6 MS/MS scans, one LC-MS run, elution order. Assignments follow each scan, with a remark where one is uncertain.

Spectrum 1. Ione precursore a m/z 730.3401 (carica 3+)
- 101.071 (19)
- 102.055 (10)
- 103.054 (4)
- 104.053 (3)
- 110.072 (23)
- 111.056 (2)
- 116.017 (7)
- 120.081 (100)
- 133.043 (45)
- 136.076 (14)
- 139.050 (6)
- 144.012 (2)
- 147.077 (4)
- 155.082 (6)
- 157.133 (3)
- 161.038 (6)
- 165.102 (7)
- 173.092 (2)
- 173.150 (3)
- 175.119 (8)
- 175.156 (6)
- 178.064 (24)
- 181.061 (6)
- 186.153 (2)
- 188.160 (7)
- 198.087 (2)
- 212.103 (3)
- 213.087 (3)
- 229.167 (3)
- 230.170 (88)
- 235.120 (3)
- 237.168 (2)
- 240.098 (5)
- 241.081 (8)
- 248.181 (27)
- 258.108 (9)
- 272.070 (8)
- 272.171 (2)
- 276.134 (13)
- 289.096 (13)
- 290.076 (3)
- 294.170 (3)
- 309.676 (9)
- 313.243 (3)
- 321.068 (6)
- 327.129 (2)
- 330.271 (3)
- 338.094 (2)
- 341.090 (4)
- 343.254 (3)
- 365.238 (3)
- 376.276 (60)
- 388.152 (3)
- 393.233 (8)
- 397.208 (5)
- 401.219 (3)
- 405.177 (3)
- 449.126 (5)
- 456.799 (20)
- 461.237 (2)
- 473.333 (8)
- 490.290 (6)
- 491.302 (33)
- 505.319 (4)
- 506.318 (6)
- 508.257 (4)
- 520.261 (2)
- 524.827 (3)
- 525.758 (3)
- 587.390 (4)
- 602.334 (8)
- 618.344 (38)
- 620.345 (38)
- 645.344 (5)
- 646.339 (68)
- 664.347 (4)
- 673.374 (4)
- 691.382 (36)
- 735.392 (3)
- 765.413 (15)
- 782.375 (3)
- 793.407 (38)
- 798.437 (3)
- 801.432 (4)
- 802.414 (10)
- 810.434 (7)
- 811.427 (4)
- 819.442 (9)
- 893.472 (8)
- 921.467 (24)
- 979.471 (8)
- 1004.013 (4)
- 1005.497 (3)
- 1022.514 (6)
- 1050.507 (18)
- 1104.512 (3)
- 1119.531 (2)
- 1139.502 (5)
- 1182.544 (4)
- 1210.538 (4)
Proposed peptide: [TMT6plex]-YN[Ammonia-loss]GVFQEC[Carbamidomethyl]C[Carbamidomethyl]QAEDK[TMT6plex]
ID confidence: 70%
Could also be: none
Observed mass: 2187.998 Da
Identified fragments: 376.276 [y(1)], 491.302 [y(2)], 620.345 [y(3)], 691.382 [y(4)], 819.442 [y(5)], 979.471 [y(6)], 1139.502 [y(7)], 393.233 [b(1)], 646.339 [b(4)], 793.407 [b(5)], 921.467 [b(6)], 1050.507 [b(7)], 1210.538 [b(8)], 602.334 [y(3)-18], 673.374 [y(4)-18], 801.432 [y(5)-18], 802.414 [y(5)-17], 401.219 [y(5)-18^2+], 365.238 [a(1)], 618.344 [a(4)], 765.413 [a(5)], 893.472 [a(6)], 1022.514 [a(7)], 1182.544 [a(8)], 240.098 [internal-QE-18], 258.108 [internal-QE], 276.134 [internal-FQ], 289.096 [internal-C[Carbamidomethyl]Q], 321.068 [internal-C[Carbamidomethyl]C[Carbamidomethyl]], 405.177 [internal-FQE], 449.126 [internal-C[Carbamidomethyl]C[Carbamidomethyl]Q], 101.071 [immonium Q], 102.055 [immonium E], 120.081 [immonium F], 133.043 [immonium C(cam)], 136.076 [immonium Y], 230.170 [intact tag]

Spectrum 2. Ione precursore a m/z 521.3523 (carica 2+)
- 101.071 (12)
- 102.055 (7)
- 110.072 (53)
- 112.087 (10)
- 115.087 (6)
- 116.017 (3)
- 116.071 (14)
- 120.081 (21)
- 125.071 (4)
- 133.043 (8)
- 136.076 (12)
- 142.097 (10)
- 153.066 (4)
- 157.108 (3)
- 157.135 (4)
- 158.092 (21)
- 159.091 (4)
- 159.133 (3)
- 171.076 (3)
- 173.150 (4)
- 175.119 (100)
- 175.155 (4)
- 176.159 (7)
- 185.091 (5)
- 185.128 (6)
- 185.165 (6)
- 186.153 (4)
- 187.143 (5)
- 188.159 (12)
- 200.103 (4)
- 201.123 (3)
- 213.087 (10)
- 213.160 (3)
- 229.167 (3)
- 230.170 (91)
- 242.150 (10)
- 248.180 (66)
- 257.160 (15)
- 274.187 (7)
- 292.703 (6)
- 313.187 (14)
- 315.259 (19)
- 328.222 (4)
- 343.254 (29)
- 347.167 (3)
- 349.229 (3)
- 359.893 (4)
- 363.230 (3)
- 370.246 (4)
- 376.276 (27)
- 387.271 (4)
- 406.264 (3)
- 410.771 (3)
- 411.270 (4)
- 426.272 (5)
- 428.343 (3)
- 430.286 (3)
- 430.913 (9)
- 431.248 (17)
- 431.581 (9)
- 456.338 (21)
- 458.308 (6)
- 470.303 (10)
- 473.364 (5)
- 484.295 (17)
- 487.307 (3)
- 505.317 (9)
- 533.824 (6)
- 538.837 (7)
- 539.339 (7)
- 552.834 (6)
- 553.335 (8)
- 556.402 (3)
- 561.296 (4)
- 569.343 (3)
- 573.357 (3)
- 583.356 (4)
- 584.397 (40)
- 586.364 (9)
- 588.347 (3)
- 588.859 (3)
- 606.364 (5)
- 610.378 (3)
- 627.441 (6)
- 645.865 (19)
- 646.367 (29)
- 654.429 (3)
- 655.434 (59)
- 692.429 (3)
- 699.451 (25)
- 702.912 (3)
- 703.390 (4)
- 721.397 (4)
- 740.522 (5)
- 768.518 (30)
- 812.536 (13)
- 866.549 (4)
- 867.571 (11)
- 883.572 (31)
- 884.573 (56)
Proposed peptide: [TMT6plex]-LLQALVR
ID confidence: 99%
Could also be: none
Explained intensity: 44%; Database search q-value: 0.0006; Observed mass: 1040.690 Da; Specificity: one end was not made by the enzyme
Identified fragments: 175.119 [y(1)], 274.187 [y(2)], 387.271 [y(3)], 458.308 [y(4)], 586.364 [y(5)], 699.451 [y(6)], 343.254 [b(1)], 456.338 [b(2)], 584.397 [b(3)], 655.434 [b(4)], 768.518 [b(5)], 157.108 [y(1)-18], 158.092 [y(1)-17], 257.160 [y(2)-17], 370.246 [y(3)-17], 569.343 [y(5)-17], 315.259 [a(1)], 428.343 [a(2)], 556.402 [a(3)], 627.441 [a(4)], 740.522 [a(5)], 313.187 [internal-LQA], 426.272 [internal-LQAL], 101.071 [immonium Q], 112.087 [immonium R-17], 230.170 [intact tag]

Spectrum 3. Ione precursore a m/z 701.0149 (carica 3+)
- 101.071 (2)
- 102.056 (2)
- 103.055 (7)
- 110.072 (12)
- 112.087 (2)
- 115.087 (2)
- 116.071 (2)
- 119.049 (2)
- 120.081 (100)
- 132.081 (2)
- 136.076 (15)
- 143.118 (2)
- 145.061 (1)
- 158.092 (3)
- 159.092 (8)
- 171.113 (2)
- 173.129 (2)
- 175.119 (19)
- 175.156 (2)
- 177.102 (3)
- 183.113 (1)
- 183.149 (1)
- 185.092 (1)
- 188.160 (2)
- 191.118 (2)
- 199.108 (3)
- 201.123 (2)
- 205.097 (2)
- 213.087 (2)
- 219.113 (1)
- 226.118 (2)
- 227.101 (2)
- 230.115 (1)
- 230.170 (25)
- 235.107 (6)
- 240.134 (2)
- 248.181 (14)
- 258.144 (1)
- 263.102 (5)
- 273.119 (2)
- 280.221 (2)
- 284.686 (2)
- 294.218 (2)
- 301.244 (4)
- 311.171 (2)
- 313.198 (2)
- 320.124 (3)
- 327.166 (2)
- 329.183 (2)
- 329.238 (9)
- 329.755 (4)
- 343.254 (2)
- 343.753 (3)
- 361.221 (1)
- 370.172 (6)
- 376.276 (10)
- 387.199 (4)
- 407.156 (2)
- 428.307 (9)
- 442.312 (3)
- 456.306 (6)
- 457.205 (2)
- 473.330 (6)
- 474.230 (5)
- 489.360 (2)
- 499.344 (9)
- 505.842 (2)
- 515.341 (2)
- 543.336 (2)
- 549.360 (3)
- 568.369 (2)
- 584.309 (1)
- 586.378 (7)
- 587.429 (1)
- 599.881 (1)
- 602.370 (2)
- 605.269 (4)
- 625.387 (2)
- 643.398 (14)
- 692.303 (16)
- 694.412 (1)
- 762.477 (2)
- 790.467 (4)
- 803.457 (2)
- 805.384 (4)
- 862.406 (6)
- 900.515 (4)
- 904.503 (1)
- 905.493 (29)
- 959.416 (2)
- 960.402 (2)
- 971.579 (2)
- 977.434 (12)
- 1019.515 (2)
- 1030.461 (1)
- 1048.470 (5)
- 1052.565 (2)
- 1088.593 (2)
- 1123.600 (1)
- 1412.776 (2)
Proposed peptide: [TMT6plex]-VVASGFDFAN[Deamidated]GISMSPDR as its M+1 isotope
ID confidence: 90%
Could also be: none
Explained intensity: 68%; Observed mass: 2100.023 Da (M+1 peak)
Identified fragments: 175.119 [y(1)], 387.199 [y(3)], 474.230 [y(4)], 605.269 [y(5)], 692.303 [y(6)], 805.384 [y(7)], 862.406 [y(8)], 977.434 [y(9)], 1048.470 [y(10)], 329.238 [b(1)], 428.307 [b(2)], 499.344 [b(3)], 586.378 [b(4)], 643.398 [b(5)], 790.467 [b(6)], 905.493 [b(7)], 1052.565 [b(8)], 1123.600 [b(9)], 158.092 [y(1)-17], 273.119 [y(2)-17], 370.172 [y(3)-17], 457.205 [y(4)-17], 959.416 [y(9)-18], 960.402 [y(9)-17], 1030.461 [y(10)-18], 568.369 [b(4)-18], 625.387 [b(5)-18], 301.244 [a(1)], 143.118 [internal-VA-28], 145.061 [internal-SG], 171.113 [internal-VA], 173.129 [internal-IS-28], 177.102 [internal-GF-28], 183.113 [internal-IS-18], 185.092 [internal-SP], 191.118 [internal-FA-28], 201.123 [internal-IS], 205.097 [internal-GF], 213.087 [internal-PD], 219.113 [internal-FA], 235.107 [internal-FD-28], 240.134 [internal-VAS-18], 258.144 [internal-VAS], 263.102 [internal-FD], 320.124 [internal-GFD], 407.156 [internal-SGFD], 112.087 [immonium R-17], 120.081 [immonium F], 230.170 [intact tag]

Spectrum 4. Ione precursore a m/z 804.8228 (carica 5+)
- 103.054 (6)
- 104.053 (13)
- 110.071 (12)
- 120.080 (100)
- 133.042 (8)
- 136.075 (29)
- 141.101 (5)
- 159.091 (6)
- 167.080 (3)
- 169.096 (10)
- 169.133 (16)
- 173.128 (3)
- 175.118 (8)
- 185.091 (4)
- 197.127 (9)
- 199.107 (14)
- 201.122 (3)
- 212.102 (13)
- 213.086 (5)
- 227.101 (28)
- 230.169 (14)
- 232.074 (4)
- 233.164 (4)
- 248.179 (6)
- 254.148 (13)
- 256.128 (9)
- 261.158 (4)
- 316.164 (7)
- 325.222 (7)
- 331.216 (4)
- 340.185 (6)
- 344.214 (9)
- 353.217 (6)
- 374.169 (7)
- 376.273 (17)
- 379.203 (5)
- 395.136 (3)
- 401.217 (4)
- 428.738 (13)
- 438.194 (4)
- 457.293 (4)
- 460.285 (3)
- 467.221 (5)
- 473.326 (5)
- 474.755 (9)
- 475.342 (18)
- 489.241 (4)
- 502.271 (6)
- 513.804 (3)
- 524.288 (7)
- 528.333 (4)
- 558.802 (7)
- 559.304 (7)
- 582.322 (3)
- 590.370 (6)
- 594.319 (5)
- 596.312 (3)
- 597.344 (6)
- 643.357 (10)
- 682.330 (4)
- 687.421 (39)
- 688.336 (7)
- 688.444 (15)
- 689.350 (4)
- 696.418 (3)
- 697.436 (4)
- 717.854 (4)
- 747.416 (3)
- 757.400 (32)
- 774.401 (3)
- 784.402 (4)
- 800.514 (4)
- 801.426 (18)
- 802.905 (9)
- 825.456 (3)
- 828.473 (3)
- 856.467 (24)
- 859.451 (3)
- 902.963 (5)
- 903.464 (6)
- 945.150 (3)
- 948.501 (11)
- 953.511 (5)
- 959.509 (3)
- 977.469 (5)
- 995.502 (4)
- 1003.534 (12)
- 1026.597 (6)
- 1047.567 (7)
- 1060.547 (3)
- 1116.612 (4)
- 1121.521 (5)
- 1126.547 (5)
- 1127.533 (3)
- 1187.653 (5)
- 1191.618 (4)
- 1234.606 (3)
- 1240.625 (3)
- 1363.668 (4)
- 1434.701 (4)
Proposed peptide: [TMT6plex]-VGAADNVFLAPVGVSAAMAMLSLGLAGDTHQEVHTALR as its M+1 isotope
ID confidence: 99%
Could also be: none
Explained intensity: 41%; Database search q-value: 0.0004; Observed mass: 4019.078 Da (M+1 peak)
Identified fragments: 175.118 [y(1)], 460.285 [y(4)], 597.344 [y(5)], 696.418 [y(6)], 825.456 [y(7)], 953.511 [y(8)], 1191.618 [y(10)], 596.312 [y(10)^2+], 1363.668 [y(12)], 682.330 [y(12)^2+], 1434.701 [y(13)], 717.854 [y(13)^2+], 774.401 [y(14)^2+], 802.905 [y(15)^2+], 859.451 [y(16)^2+], 902.963 [y(17)^2+], 959.509 [y(18)^2+], 1060.547 [y(20)^2+], 1240.625 [y(24)^2+], 457.293 [b(3)], 528.333 [b(4)], 643.357 [b(5)], 757.400 [b(6)], 856.467 [b(7)], 1003.534 [b(8)], 1116.612 [b(9)], 1187.653 [b(10)], 828.473 [a(7)], 254.148 [internal-PVG], 353.217 [internal-PVGV], 467.221 [internal-EVHT], 104.053 [immonium M], 110.071 [immonium H], 120.080 [immonium F], 230.169 [intact tag], 903.464 [y(17)^2+ isotope]

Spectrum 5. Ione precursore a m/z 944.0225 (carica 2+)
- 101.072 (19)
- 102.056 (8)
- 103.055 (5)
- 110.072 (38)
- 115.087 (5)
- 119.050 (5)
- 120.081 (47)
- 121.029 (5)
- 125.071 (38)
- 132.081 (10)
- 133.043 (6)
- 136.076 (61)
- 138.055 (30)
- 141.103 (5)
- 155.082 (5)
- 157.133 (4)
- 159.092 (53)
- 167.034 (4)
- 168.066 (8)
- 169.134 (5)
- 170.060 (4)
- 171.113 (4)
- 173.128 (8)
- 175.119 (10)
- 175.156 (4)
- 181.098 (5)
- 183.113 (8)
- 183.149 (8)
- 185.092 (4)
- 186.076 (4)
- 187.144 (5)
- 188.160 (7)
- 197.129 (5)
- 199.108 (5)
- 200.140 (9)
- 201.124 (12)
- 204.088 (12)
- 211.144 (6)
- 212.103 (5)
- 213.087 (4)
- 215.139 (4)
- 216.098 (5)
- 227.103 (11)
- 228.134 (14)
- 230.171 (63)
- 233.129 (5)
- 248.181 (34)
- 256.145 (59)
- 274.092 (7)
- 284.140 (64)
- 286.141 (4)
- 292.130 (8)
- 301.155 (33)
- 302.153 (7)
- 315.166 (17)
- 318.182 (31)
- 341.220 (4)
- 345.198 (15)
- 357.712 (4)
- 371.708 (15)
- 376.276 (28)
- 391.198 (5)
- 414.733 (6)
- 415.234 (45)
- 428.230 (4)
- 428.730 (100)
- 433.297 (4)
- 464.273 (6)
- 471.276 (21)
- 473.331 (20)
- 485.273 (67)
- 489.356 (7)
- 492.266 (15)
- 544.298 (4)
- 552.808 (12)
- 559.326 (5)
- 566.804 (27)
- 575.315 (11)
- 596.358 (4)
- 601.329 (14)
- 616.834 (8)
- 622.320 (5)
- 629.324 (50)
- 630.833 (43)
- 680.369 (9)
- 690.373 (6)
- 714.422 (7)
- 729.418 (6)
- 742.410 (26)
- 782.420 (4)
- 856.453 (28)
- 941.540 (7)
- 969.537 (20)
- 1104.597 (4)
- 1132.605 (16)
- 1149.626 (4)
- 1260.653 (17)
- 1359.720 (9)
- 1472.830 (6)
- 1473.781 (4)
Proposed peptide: [TMT6plex]-DFHINLYQVLPWL
ID confidence: 99%
Could also be: none
Explained intensity: 58%; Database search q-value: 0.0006; Observed mass: 1886.030 Da; Specificity: one end was not made by the enzyme
Identified fragments: 318.182 [y(2)], 415.234 [y(3)], 345.198 [b(1)], 492.266 [b(2)], 629.324 [b(3)], 742.410 [b(4)], 856.453 [b(5)], 969.537 [b(6)], 485.273 [b(6)^2+], 1132.605 [b(7)], 566.804 [b(7)^2+], 1260.653 [b(8)], 630.833 [b(8)^2+], 1359.720 [b(9)], 680.369 [b(9)^2+], 622.320 [b(8)-17^2+], 464.273 [a(2)], 601.329 [a(3)], 941.540 [a(6)], 183.149 [internal-LP-28], 200.140 [internal-IN-28], 211.144 [internal-LP], 228.134 [internal-IN], 256.145 [internal-PW-28], 284.140 [internal-PW], 292.130 [internal-YQ], 341.220 [internal-INL], 391.198 [internal-NLY], 101.072 [immonium Q], 110.072 [immonium H], 120.081 [immonium F], 136.076 [immonium Y], 159.092 [immonium W], 230.171 [intact tag]

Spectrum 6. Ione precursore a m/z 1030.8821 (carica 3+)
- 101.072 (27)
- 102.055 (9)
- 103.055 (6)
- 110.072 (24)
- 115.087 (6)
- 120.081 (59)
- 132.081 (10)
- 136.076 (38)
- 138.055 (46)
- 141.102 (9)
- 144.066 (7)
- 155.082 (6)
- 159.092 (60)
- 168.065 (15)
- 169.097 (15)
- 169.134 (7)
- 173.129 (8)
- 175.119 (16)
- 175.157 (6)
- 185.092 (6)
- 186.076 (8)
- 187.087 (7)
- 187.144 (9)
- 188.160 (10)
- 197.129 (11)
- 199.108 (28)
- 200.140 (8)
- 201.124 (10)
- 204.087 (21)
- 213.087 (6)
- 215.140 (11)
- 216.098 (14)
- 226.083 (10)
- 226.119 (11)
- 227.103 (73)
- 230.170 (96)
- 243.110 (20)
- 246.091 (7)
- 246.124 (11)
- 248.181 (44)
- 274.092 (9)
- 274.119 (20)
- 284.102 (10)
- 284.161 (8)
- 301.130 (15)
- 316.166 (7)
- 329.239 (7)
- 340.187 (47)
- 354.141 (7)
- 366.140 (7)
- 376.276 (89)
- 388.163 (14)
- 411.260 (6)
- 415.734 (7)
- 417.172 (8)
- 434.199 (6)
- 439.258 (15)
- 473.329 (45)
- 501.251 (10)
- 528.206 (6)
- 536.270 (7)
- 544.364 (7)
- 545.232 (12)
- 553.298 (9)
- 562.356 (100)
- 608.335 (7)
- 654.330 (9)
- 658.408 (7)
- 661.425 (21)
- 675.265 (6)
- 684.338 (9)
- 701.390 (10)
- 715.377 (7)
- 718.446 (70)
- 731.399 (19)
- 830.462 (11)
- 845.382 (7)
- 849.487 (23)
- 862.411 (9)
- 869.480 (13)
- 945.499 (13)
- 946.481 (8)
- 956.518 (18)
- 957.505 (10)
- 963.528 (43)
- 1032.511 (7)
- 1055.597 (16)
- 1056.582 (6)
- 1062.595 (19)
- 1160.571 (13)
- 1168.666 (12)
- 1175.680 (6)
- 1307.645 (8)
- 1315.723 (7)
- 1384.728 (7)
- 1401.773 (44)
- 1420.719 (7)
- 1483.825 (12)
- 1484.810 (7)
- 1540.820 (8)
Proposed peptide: SSQNQFGILTLSWNIPELVNMGVWK[TMT6plex]
ID confidence: 99%
Could also be: none
Explained intensity: 46%; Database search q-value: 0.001; Observed mass: 3089.624 Da
Identified fragments: 376.276 [y(1)], 562.356 [y(2)], 661.425 [y(3)], 718.446 [y(4)], 849.487 [y(5)], 963.528 [y(6)], 1062.595 [y(7)], 1175.680 [y(8)], 1401.773 [y(10)], 701.390 [y(10)^2+], 417.172 [b(4)], 545.232 [b(5)], 862.411 [b(8)], 528.206 [b(5)-17], 845.382 [b(8)-17], 340.187 [internal-IPE], 388.163 [internal-SWN], 439.258 [internal-PELV], 553.298 [internal-PELVN], 684.338 [internal-PELVNM], 101.072 [immonium Q], 102.055 [immonium E], 120.081 [immonium F], 159.092 [immonium W], 230.170 [intact tag]

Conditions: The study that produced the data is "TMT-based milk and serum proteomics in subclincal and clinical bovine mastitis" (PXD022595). Material from Bos taurus was analysed. Naturally occurring bovine mastitis was studied by quantifying milk and serum proteome changes in healthy cows, cows with subclinical mastitis and cows with clinical mastitis. Samples from individual cows were TMT sixplex labelled together with a pooled internal standard and analysed by shotgun LC-MS/MS; these runs are the serum sets. Experimental condition: material: serum. The digest was prepared with trypsin. Which instrument? Q Exactive.